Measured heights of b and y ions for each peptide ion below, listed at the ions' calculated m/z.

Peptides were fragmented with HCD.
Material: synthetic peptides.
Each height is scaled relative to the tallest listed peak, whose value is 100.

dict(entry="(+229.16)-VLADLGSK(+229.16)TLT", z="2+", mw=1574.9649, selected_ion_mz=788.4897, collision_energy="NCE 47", peak_mz=np.array([329.239, 442.323, 513.360, 621.895, 628.387, 691.455, 741.471, 778.487, 798.492, 835.509, 885.524, 948.593, 1063.620, 1134.657, 1247.741]), intensity=np.array([90, 50, 22, 6, 100, 7, 13, 5, 14, 9, 8, 9, 2, 3, 3]), ann=["b(1)", "b(2)", "b(3)", "b(8)++", "b(4)", "y(4)", "b(5)", "y(5)", "b(6)", "y(6)", "b(7)", "y(7)", "y(8)", "y(9)", "y(10)"])

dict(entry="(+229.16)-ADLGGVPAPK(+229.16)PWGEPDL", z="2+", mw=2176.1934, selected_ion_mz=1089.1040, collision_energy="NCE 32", peak_mz=np.array([247.129, 301.207, 344.182, 416.234, 529.318, 586.340, 634.348, 643.361, 682.919, 718.393, 731.445, 742.430, 813.378, 824.485, 839.482, 852.995, 910.520, 917.517, 966.043, 1023.557, 1170.636, 1267.688, 1338.725, 1364.830, 1435.778, 1648.890]), intensity=np.array([2, 9, 14, 44, 15, 11, 1, 40, 53, 5, 2, 100, 25, 22, 5, 13, 24, 78, 2, 26, 1, 19, 2, 10, 23, 2]), ann=["y(2)", "b(1)", "y(3)", "b(2)", "b(3)", "b(4)", "y(9)++", "b(5)", "b(10)++", "y(11)++", "b(11)++", "b(6)", "y(7)", "b(12)++", "b(7)", "b(13)++", "b(8)", "b(14)++", "b(15)++", "b(16)++", "y(8)", "y(9)", "y(10)", "b(10)", "y(11)", "y(14)"])

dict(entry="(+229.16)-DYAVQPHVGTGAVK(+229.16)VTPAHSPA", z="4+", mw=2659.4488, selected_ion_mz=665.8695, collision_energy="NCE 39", peak_mz=np.array([187.108, 274.140, 345.197, 411.199, 508.260, 520.772, 570.306, 579.298, 598.817, 619.018, 628.024, 649.341, 661.047, 677.851, 678.366, 694.730, 713.370, 718.406, 727.081, 750.760, 762.904, 796.446, 806.425, 1041.591]), intensity=np.array([100, 19, 15, 2, 17, 50, 14, 76, 8, 1, 19, 3, 10, 5, 66, 13, 9, 2, 2, 9, 3, 2, 78, 2]), ann=["y(2)", "y(3)", "b(1)", "y(4)", "b(2)", "b(7)++", "b(8)++", "b(3)", "b(9)++", "y(17)+++", "b(14)+++", "b(10)++", "b(15)+++", "b(11)++", "b(4)", "b(16)+++", "b(12)++", "y(20)+++", "b(17)+++", "b(18)+++", "b(13)++", "b(19)+++", "b(5)", "b(16)++"])

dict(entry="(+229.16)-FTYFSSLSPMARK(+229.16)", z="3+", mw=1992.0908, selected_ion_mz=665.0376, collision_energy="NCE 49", peak_mz=np.array([376.276, 377.239, 478.286, 641.350, 788.418, 831.507, 875.450, 918.539, 962.482, 1118.655]), intensity=np.array([100, 51, 51, 54, 19, 10, 14, 6, 10, 7]), ann=["y(1)", "b(1)", "b(2)", "b(3)", "b(4)", "y(5)", "b(5)", "y(6)", "b(6)", "y(8)"])

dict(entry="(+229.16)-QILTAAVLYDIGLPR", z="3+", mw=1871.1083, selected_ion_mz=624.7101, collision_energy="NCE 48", peak_mz=np.array([175.119, 272.172, 358.229, 385.256, 442.277, 471.313, 555.361, 584.397, 670.388, 685.445, 756.482, 827.519, 833.452, 926.587, 946.536, 1045.604]), intensity=np.array([35, 43, 83, 12, 37, 95, 100, 60, 31, 76, 71, 71, 27, 14, 15, 3]), ann=["y(1)", "y(2)", "b(1)", "y(3)", "y(4)", "b(2)", "y(5)", "b(3)", "y(6)", "b(4)", "b(5)", "b(6)", "y(7)", "b(7)", "y(8)", "y(9)"])

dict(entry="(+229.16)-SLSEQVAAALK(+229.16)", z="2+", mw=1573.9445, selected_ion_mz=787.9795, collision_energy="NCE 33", peak_mz=np.array([317.202, 376.276, 430.286, 489.360, 517.318, 560.397, 631.434, 646.361, 702.471, 774.419, 801.540, 873.488, 929.598, 944.525, 1015.562, 1058.641, 1086.599, 1145.673, 1199.683, 1258.757]), intensity=np.array([50, 100, 49, 49, 28, 49, 45, 38, 67, 52, 27, 38, 14, 25, 23, 9, 21, 18, 13, 7]), ann=["b(1)", "y(1)", "b(2)", "y(2)", "b(3)", "y(3)", "y(4)", "b(4)", "y(5)", "b(5)", "y(6)", "b(6)", "y(7)", "b(7)", "b(8)", "y(8)", "b(9)", "y(9)", "b(10)", "y(10)"])

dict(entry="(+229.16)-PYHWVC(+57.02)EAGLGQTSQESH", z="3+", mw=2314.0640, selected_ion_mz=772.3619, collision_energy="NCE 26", peak_mz=np.array([156.077, 243.109, 314.176, 372.151, 407.216, 456.750, 490.286, 500.210, 536.765, 587.242, 601.287, 627.345, 636.805, 665.316, 688.290, 702.296, 721.858, 750.369, 813.424, 814.398, 816.348, 864.922, 873.370, 908.438, 912.493, 986.454, 1036.989, 1043.475, 1080.505, 1114.512, 1243.555, 1403.586]), intensity=np.array([14, 12, 9, 6, 42, 38, 4, 5, 27, 10, 56, 31, 60, 100, 22, 8, 38, 19, 11, 23, 6, 9, 63, 4, 18, 14, 9, 29, 7, 16, 4, 16]), ann=["y(1)", "y(2)", "b(3)++", "y(3)", "b(4)++", "b(5)++", "b(2)", "y(4)", "b(6)++", "y(5)", "b(7)++", "b(3)", "b(8)++", "b(9)++", "y(6)", "y(13)++", "b(10)++", "b(11)++", "b(4)", "b(12)++", "y(7)", "b(13)++", "y(8)", "b(14)++", "b(5)", "y(9)", "b(16)++", "y(10)", "b(17)++", "y(11)", "y(12)", "y(13)"])

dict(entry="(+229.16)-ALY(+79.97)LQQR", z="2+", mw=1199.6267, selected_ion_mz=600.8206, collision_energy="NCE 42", peak_mz=np.array([175.119, 301.207, 303.178, 414.291, 431.236, 544.320, 657.321, 770.405, 787.350, 898.464, 900.434]), intensity=np.array([88, 64, 26, 83, 11, 13, 100, 30, 6, 14, 13]), ann=["y(1)", "b(1)", "y(2)", "b(2)", "y(3)", "y(4)", "b(3)", "b(4)", "y(5)", "b(5)", "y(6)"])

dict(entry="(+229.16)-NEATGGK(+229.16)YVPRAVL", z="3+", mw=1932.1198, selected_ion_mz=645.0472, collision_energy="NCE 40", peak_mz=np.array([132.102, 231.170, 344.213, 458.309, 473.256, 544.293, 555.361, 558.824, 616.390, 640.356, 644.901, 654.430, 689.890, 695.424, 702.362, 730.943, 738.417, 759.383, 795.464, 817.493, 1288.794, 1389.842]), intensity=np.array([7, 14, 38, 3, 55, 34, 48, 79, 7, 100, 55, 14, 76, 14, 7, 24, 10, 7, 17, 14, 7, 3]), ann=["y(1)", "y(2)", "b(1)", "y(4)", "b(2)", "b(3)", "y(5)", "b(7)++", "y(9)++", "b(8)++", "y(10)++", "y(6)", "b(9)++", "y(11)++", "b(5)", "y(12)++", "b(10)++", "b(6)", "y(13)++", "y(7)", "y(10)", "y(11)"])

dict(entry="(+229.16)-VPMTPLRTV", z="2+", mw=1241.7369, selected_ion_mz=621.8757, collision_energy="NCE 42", peak_mz=np.array([118.086, 219.134, 329.239, 375.235, 426.291, 488.319, 512.812, 557.332, 563.336, 585.372, 658.380, 686.420, 817.460, 868.516, 914.513]), intensity=np.array([2, 7, 100, 5, 4, 1, 6, 16, 1, 15, 28, 8, 8, 3, 68]), ann=["y(1)", "y(2)", "b(1)", "y(3)", "b(2)", "y(4)", "b(7)++", "b(3)", "b(8)++", "y(5)", "b(4)", "y(6)", "y(7)", "b(6)", "y(8)"])

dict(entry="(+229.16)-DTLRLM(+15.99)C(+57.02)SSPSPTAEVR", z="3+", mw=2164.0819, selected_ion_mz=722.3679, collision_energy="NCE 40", peak_mz=np.array([175.119, 274.187, 336.687, 345.197, 358.219, 380.203, 403.230, 414.761, 428.730, 446.245, 472.246, 474.267, 488.278, 559.329, 568.294, 575.315, 611.810, 655.326, 672.367, 747.368, 759.400, 846.418, 856.452, 910.953, 943.484, 1030.516, 1190.547]), intensity=np.array([77, 100, 10, 22, 17, 1, 3, 3, 2, 18, 1, 8, 2, 19, 1, 9, 1, 13, 38, 15, 18, 3, 63, 2, 22, 26, 11]), ann=["y(1)", "y(2)", "y(6)++", "b(1)", "b(4)++", "y(7)++", "y(3)", "b(5)++", "y(8)++", "b(2)", "y(9)++", "y(4)", "b(6)++", "b(3)", "b(7)++", "y(5)", "b(8)++", "b(9)++", "y(6)", "b(11)++", "y(7)", "b(13)++", "y(8)", "y(16)++", "y(9)", "y(10)", "y(11)"])

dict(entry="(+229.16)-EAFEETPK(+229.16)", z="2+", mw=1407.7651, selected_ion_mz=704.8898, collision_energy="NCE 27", peak_mz=np.array([359.213, 376.276, 430.250, 473.328, 574.376, 577.318, 703.419, 706.361, 832.461, 835.404, 936.451, 979.530, 1050.567]), intensity=np.array([52, 12, 41, 100, 41, 30, 34, 42, 19, 34, 44, 22, 22]), ann=["b(1)", "y(1)", "b(2)", "y(2)", "y(3)", "b(3)", "y(4)", "b(4)", "y(5)", "b(5)", "b(6)", "y(6)", "y(7)"])

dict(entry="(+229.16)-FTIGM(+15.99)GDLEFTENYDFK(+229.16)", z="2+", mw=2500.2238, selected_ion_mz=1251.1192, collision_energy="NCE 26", peak_mz=np.array([376.276, 377.239, 478.286, 523.344, 591.370, 638.371, 648.392, 795.427, 801.434, 915.477, 967.476, 1044.520, 1080.560, 1145.568, 1292.636, 1421.679, 1534.763, 1978.894]), intensity=np.array([24, 25, 19, 100, 37, 13, 9, 11, 8, 17, 30, 9, 7, 20, 20, 5, 16, 5]), ann=["y(1)", "b(1)", "b(2)", "y(2)", "b(3)", "y(3)", "b(4)", "b(5)", "y(4)", "y(5)", "b(7)", "y(6)", "b(8)", "y(7)", "y(8)", "y(9)", "y(10)", "b(15)"])

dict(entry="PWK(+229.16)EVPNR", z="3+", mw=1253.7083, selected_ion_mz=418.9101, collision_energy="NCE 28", peak_mz=np.array([175.119, 193.611, 284.139, 289.162, 321.202, 385.724, 386.215, 435.258, 485.283, 486.295, 579.335, 614.326, 641.397, 770.440]), intensity=np.array([28, 2, 16, 2, 27, 36, 85, 3, 19, 94, 100, 19, 2, 2]), ann=["y(1)", "y(3)++", "b(2)", "y(2)", "b(3)++", "b(4)++", "y(3)", "b(5)++", "y(4)", "y(6)++", "y(7)++", "y(5)", "b(3)", "b(4)"])